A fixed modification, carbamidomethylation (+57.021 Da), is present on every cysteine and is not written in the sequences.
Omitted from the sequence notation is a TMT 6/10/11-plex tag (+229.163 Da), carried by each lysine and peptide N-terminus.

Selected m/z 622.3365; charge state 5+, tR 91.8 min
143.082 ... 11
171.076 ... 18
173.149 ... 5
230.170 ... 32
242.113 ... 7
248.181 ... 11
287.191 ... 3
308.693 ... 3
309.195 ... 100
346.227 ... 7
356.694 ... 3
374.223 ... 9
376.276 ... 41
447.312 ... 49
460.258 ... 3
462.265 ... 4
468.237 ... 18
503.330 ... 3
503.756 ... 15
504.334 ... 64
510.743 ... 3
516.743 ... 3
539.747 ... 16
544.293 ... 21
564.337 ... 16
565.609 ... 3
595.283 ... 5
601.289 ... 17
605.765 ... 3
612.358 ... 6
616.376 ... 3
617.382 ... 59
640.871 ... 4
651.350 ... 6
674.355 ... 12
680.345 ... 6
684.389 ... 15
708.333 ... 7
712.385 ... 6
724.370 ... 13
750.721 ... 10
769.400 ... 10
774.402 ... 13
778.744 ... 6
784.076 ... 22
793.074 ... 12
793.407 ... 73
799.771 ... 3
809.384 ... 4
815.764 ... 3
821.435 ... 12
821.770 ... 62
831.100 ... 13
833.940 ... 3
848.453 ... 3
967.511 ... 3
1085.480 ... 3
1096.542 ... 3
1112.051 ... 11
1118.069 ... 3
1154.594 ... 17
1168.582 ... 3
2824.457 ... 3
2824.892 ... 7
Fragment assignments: 376.28 y1 +K, 447.31 y2 +A, 504.33 y3 +G, 617.38 y4 +P[Oxidation], 309.20 y4^2, 287.19 b1 +G, 374.22 b2 +S, 544.29 b4 +P[Oxidation]G, 712.39 b6 +PA, 769.40 b7 +G, 612.36 b9^2 +PK, 640.87 b10^2 +G, 684.39 b11^2 +S, 833.94 b14^2 +P[Oxidation]GE, 750.72 b20^3, 774.40 b21^3 +A, 793.41 b22^3 +G, 831.10 b23^3 +L, 848.45 b8-H2O, 967.51 b17-NH3^2, 346.23 a2, 143.08 int P[Oxidation]G-CO, 171.08 int P[Oxidation]G, 242.11 int P[Oxidation]GA, 230.17 tag ion
Candidate sequences:
1. GSP[Oxidation]GPAGPKGSP[Oxidation]GEAGRP[Oxidation]GEAGLP[Oxidation]GAK [0.75]

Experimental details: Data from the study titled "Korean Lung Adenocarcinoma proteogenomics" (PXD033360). Biological source: Homo sapiens. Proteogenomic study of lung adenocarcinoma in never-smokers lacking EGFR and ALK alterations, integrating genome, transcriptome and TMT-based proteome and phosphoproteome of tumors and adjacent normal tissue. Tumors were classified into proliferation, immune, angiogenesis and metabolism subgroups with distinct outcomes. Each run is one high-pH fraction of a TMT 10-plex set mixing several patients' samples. The sample: material: lung tissue; clinical group: never-smoker lung adenocarcinoma without EGFR or ALK alteration; extract: tryptic peptides, high-pH reversed-phase fraction, global proteome; fraction: 20. For digestion, trypsin was used. Setup: Q Exactive, HCD.